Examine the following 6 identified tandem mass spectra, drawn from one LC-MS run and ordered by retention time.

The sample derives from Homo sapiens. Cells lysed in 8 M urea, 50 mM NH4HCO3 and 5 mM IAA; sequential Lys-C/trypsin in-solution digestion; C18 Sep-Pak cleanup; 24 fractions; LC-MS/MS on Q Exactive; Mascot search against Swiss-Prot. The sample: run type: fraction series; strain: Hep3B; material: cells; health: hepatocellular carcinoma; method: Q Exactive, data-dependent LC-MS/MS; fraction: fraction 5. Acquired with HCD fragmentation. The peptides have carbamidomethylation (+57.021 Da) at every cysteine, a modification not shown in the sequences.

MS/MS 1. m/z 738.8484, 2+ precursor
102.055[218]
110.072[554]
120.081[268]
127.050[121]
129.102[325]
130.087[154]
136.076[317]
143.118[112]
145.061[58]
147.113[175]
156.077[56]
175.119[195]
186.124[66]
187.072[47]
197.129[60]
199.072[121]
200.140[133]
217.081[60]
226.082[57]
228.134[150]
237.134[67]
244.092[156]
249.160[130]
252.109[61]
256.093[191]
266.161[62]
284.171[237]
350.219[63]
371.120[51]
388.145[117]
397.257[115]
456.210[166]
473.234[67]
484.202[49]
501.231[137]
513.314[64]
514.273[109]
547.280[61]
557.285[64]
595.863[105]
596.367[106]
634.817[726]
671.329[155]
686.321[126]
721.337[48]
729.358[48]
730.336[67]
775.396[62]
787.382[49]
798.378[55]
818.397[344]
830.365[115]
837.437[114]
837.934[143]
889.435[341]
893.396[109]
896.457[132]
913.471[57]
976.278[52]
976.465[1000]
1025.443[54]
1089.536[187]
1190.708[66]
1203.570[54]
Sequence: GSENLSAFNCLHK 99%
Precursor neutral mass: 1475.682 Da
Explained peaks:
102.055[218] = E immonium
110.072[554] = H immonium
120.081[268] = F immonium
127.050[121] = b2-H2O
129.102[325] = y1-H2O
130.087[154] = y1-NH3
136.076[317] = ?
143.118[112] = ?
145.061[58] = b2
147.113[175] = y1
156.077[56] = ?
175.119[195] = ?
186.124[66] = ?
187.072[47] = ?
197.129[60] = ?
199.072[121] = int. SE-H2O
200.140[133] = int. NL-CO
217.081[60] = int. SE
226.082[57] = int. EN-H2O
228.134[150] = int. NL
237.134[67] = ?
244.092[156] = int. EN
249.160[130] = ?
252.109[61] = ?
256.093[191] = b3-H2O
266.161[62] = y2-H2O
284.171[237] = y2
350.219[63] = ?
371.120[51] = b4-NH3
388.145[117] = b4
397.257[115] = y3
456.210[166] = ?
473.234[67] = a5
484.202[49] = b5-NH3
501.231[137] = b5
513.314[64] = ?
514.273[109] = ?
547.280[61] = ?
557.285[64] = y4
595.863[105] = ?
596.367[106] = ?
634.817[726] = ?
671.329[155] = y5
686.321[126] = ?
721.337[48] = ?
729.358[48] = ?
730.336[67] = precursor-NH3 2+
775.396[62] = ?
787.382[49] = ?
798.378[55] = ?
818.397[344] = y6
830.365[115] = ?
837.437[114] = ?
837.934[143] = ?
889.435[341] = y7
893.396[109] = ?
896.457[132] = ?
913.471[57] = ?
976.278[52] = ?
976.465[1000] = y8
1025.443[54] = ?
1089.536[187] = ?
1190.708[66] = ?
1203.570[54] = ?

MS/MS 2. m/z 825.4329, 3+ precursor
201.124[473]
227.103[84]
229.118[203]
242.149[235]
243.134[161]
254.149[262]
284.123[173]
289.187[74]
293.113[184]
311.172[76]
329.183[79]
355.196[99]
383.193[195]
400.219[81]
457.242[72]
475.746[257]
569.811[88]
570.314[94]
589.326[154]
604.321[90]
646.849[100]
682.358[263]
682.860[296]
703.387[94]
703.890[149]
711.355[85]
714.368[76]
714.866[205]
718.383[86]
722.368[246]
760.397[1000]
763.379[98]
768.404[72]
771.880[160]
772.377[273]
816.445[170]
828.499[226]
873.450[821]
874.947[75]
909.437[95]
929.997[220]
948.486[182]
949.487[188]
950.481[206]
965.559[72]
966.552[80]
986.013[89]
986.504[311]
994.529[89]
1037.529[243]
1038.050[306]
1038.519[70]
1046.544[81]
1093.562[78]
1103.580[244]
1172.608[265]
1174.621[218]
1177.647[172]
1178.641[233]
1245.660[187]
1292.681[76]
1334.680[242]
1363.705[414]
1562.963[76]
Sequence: ASLQSQLPEGVPQHQLPPQYQK with an M+1 precursor 90%
Precursor neutral mass: 2473.277 Da (M+1 peak)
Explained peaks:
201.124[473] = ?
227.103[84] = ?
229.118[203] = ?
242.149[235] = ?
243.134[161] = ?
254.149[262] = b3-H2O
284.123[173] = int. PEG
289.187[74] = ?
293.113[184] = ?
311.172[76] = int. SLQ-H2O
329.183[79] = int. SLQ
355.196[99] = ?
383.193[195] = b4-NH3
400.219[81] = b4
457.242[72] = int. LQSQ
475.746[257] = ?
569.811[88] = y9 2+
570.314[94] = y9 2+ M+1
589.326[154] = ?
604.321[90] = int. PQHQL
646.849[100] = ?
682.358[263] = y11 2+
682.860[296] = y11 2+ M+1
703.387[94] = ?
703.890[149] = ?
711.355[85] = ?
714.368[76] = ?
714.866[205] = ?
718.383[86] = ?
722.368[246] = ?
760.397[1000] = y6
763.379[98] = ?
768.404[72] = ?
771.880[160] = ?
772.377[273] = ?
816.445[170] = ?
828.499[226] = ?
873.450[821] = y15 2+
874.947[75] = ?
909.437[95] = ?
929.997[220] = y16 2+
948.486[182] = ?
949.487[188] = ?
950.481[206] = ?
965.559[72] = ?
966.552[80] = ?
986.013[89] = ?
986.504[311] = ?
994.529[89] = ?
1037.529[243] = y18 2+
1038.050[306] = ?
1038.519[70] = ?
1046.544[81] = ?
1093.562[78] = b11-NH3
1103.580[244] = ?
1172.608[265] = ?
1174.621[218] = ?
1177.647[172] = ?
1178.641[233] = ?
1245.660[187] = ?
1292.681[76] = ?
1334.680[242] = ?
1363.705[414] = y11
1562.963[76] = ?

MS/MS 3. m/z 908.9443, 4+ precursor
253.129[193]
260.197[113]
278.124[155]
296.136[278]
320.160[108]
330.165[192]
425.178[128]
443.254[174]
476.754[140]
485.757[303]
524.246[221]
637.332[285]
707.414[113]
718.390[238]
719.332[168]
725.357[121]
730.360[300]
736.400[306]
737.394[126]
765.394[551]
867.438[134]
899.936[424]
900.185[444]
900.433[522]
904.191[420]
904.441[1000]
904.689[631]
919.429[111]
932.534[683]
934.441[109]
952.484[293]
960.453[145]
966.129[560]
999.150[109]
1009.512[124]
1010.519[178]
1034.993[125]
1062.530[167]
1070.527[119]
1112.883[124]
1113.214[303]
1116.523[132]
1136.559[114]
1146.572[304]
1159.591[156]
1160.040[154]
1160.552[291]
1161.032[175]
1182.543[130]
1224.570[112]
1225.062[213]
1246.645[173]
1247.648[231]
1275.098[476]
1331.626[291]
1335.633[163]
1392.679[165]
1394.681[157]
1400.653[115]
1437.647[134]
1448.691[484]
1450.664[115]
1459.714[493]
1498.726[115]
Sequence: GHTEVIVPHLTESYNSHRDPPEEEIPFCTLK with an M+1 precursor 90%
Precursor neutral mass: 3631.748 Da (M+1 peak)
Explained peaks:
253.129[193] = ?
260.197[113] = y2
278.124[155] = b3-H2O
296.136[278] = b3
320.160[108] = ?
330.165[192] = int. TEV
425.178[128] = b4
443.254[174] = int. TEVI
476.754[140] = b9-H2O 2+
485.757[303] = b9 2+
524.246[221] = b5
637.332[285] = b6
707.414[113] = ?
718.390[238] = b7-H2O
719.332[168] = ?
725.357[121] = ?
730.360[300] = y12 2+
736.400[306] = b7
737.394[126] = ?
765.394[551] = y6
867.438[134] = ?
899.936[424] = ?
900.185[444] = ?
900.433[522] = ?
904.191[420] = precursor-H2O 4+
904.441[1000] = precursor-NH3 4+
904.689[631] = precursor-NH3 4+ M+1
919.429[111] = ?
932.534[683] = ?
934.441[109] = y15 2+
952.484[293] = ?
960.453[145] = ?
966.129[560] = y24 3+
999.150[109] = y25 3+
1009.512[124] = ?
1010.519[178] = ?
1034.993[125] = y17 2+
1062.530[167] = ?
1070.527[119] = ?
1112.883[124] = y28 3+
1113.214[303] = y28 3+ M+1
1116.523[132] = y18 2+
1136.559[114] = y9
1146.572[304] = y29 3+
1159.591[156] = ?
1160.040[154] = y19 2+
1160.552[291] = y19 2+ M+1
1161.032[175] = ?
1182.543[130] = ?
1224.570[112] = y20 2+
1225.062[213] = y20 2+ M+1
1246.645[173] = ?
1247.648[231] = ?
1275.098[476] = y21 2+
1331.626[291] = y22 2+
1335.633[163] = ?
1392.679[165] = ?
1394.681[157] = ?
1400.653[115] = ?
1437.647[134] = ?
1448.691[484] = y24 2+
1450.664[115] = ?
1459.714[493] = y12
1498.726[115] = ?

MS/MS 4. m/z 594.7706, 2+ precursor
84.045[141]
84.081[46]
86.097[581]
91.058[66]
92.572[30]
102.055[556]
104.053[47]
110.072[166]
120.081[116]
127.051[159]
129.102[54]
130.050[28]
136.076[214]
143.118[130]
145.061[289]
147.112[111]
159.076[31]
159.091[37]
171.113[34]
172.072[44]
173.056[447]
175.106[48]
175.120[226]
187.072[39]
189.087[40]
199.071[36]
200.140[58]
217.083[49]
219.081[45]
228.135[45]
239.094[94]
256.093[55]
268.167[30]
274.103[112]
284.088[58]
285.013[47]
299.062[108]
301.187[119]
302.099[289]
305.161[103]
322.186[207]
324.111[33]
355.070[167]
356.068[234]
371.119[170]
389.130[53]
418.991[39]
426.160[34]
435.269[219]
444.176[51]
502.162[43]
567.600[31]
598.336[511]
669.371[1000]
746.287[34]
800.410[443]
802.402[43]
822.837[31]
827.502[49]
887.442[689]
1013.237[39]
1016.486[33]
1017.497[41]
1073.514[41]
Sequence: N(+0.98)GESMAYLFR 99%
Precursor neutral mass: 1187.527 Da
Explained peaks:
84.045[141] = E-H2O immonium
84.081[46] = ?
86.097[581] = L/I immonium
91.058[66] = ?
92.572[30] = ?
102.055[556] = E immonium
104.053[47] = M immonium
110.072[166] = ?
120.081[116] = F immonium
127.051[159] = ?
129.102[54] = ?
130.050[28] = ?
136.076[214] = Y immonium
143.118[130] = ?
145.061[289] = a2
147.112[111] = ?
159.076[31] = int. GE-CO
159.091[37] = ?
171.113[34] = ?
172.072[44] = ?
173.056[447] = b2
175.106[48] = ?
175.120[226] = y1
187.072[39] = int. GE
189.087[40] = int. ES-CO
199.071[36] = int. ES-H2O
200.140[58] = ?
217.083[49] = int. ES
219.081[45] = int. SM
228.135[45] = ?
239.094[94] = ?
256.093[55] = ?
268.167[30] = ?
274.103[112] = a3
284.088[58] = b3-H2O
285.013[47] = ?
299.062[108] = ?
301.187[119] = ?
302.099[289] = b3
305.161[103] = y2-NH3
322.186[207] = y2
324.111[33] = ?
355.070[167] = ?
356.068[234] = ?
371.119[170] = b4-H2O
389.130[53] = b4
418.991[39] = ?
426.160[34] = ?
435.269[219] = y3
444.176[51] = ?
502.162[43] = b5-H2O
567.600[31] = ?
598.336[511] = y4
669.371[1000] = y5
746.287[34] = ?
800.410[443] = y6
802.402[43] = ?
822.837[31] = ?
827.502[49] = ?
887.442[689] = y7
1013.237[39] = ?
1016.486[33] = y8
1017.497[41] = y8 M+1
1073.514[41] = y9

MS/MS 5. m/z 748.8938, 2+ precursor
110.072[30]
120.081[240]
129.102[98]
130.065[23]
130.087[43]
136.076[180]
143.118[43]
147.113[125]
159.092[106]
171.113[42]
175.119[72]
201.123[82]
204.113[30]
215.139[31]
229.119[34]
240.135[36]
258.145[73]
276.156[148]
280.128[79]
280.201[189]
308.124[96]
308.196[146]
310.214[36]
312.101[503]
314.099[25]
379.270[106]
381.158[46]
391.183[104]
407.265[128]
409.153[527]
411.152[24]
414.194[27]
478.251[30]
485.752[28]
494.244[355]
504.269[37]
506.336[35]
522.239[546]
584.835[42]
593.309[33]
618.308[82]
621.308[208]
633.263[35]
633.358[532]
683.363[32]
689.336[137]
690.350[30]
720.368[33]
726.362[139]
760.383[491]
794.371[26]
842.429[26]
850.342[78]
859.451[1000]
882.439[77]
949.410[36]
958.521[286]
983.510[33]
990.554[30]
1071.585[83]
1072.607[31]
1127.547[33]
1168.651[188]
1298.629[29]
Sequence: CAPPLVVAANIDEK 99%
Precursor neutral mass: 1495.773 Da
Explained peaks:
110.072[30] = ?
120.081[240] = ?
129.102[98] = y1-H2O
130.065[23] = ?
130.087[43] = y1-NH3
136.076[180] = ?
143.118[43] = int. VA-CO
147.113[125] = y1
159.092[106] = ?
171.113[42] = int. VA
175.119[72] = ?
201.123[82] = int. ID-CO
204.113[30] = ?
215.139[31] = ?
229.119[34] = int. ID
240.135[36] = ?
258.145[73] = y2-H2O
276.156[148] = y2
280.128[79] = ?
280.201[189] = ?
308.124[96] = ?
308.196[146] = int. PPL
310.214[36] = int. PLV
312.101[503] = ?
314.099[25] = ?
379.270[106] = ?
381.158[46] = ?
391.183[104] = y3
407.265[128] = int. PPLV
409.153[527] = ?
411.152[24] = ?
414.194[27] = ?
478.251[30] = ?
485.752[28] = ?
494.244[355] = ?
504.269[37] = y4
506.336[35] = int. PPLVV
522.239[546] = ?
584.835[42] = y11 2+
593.309[33] = ?
618.308[82] = y5
621.308[208] = ?
633.263[35] = ?
633.358[532] = y12 2+
683.363[32] = ?
689.336[137] = y6
690.350[30] = ?
720.368[33] = ?
726.362[139] = ?
760.383[491] = y7
794.371[26] = ?
842.429[26] = y8-NH3
850.342[78] = ?
859.451[1000] = y8
882.439[77] = ?
949.410[36] = ?
958.521[286] = y9
983.510[33] = ?
990.554[30] = ?
1071.585[83] = ?
1072.607[31] = ?
1127.547[33] = ?
1168.651[188] = y11
1298.629[29] = ?

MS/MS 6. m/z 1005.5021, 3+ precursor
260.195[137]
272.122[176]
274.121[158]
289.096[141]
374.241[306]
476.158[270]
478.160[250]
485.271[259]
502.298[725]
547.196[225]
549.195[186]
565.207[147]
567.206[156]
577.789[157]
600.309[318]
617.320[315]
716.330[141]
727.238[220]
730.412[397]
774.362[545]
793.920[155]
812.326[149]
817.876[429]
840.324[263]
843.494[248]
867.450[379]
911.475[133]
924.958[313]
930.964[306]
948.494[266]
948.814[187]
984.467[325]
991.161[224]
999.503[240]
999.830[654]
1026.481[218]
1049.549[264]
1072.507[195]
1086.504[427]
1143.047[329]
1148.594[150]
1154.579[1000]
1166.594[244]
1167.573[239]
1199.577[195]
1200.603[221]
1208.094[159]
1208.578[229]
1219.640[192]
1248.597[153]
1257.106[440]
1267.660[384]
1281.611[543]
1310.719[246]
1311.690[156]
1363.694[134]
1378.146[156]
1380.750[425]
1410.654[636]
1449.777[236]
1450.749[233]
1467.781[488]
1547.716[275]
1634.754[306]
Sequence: (+43.01)-EVATRPLTQDLLSHEDCYILDQGGLK 99%
Precursor neutral mass: 3013.484 Da
Explained peaks:
260.195[137] = y2
272.122[176] = b2
274.121[158] = ?
289.096[141] = ?
374.241[306] = y4
476.158[270] = ?
478.160[250] = ?
485.271[259] = y5-NH3
502.298[725] = y5
547.196[225] = ?
549.195[186] = ?
565.207[147] = ?
567.206[156] = ?
577.789[157] = b10 2+
600.309[318] = b5
617.320[315] = y6
716.330[141] = ?
727.238[220] = ?
730.412[397] = y7
774.362[545] = y13 2+
793.920[155] = b14-H2O 2+
812.326[149] = ?
817.876[429] = y14 2+
840.324[263] = ?
843.494[248] = y8
867.450[379] = b15 2+
911.475[133] = ?
924.958[313] = b16 2+
930.964[306] = y16 2+
948.494[266] = ?
948.814[187] = ?
984.467[325] = ?
991.161[224] = ?
999.503[240] = precursor-H2O 3+
999.830[654] = precursor-NH3 3+
1026.481[218] = ?
1049.549[264] = ?
1072.507[195] = ?
1086.504[427] = b18 2+
1143.047[329] = b19 2+
1148.594[150] = y10-H2O
1154.579[1000] = b10
1166.594[244] = y10
1167.573[239] = ?
1199.577[195] = b20 2+
1200.603[221] = ?
1208.094[159] = y21 2+
1208.578[229] = ?
1219.640[192] = ?
1248.597[153] = b21-NH3 2+
1257.106[440] = b21 2+
1267.660[384] = b11
1281.611[543] = y11
1310.719[246] = ?
1311.690[156] = ?
1363.694[134] = y24-NH3 2+
1378.146[156] = b24 2+
1380.750[425] = b12
1410.654[636] = y12
1449.777[236] = b13-H2O
1450.749[233] = b13-NH3
1467.781[488] = b13
1547.716[275] = y13
1634.754[306] = y14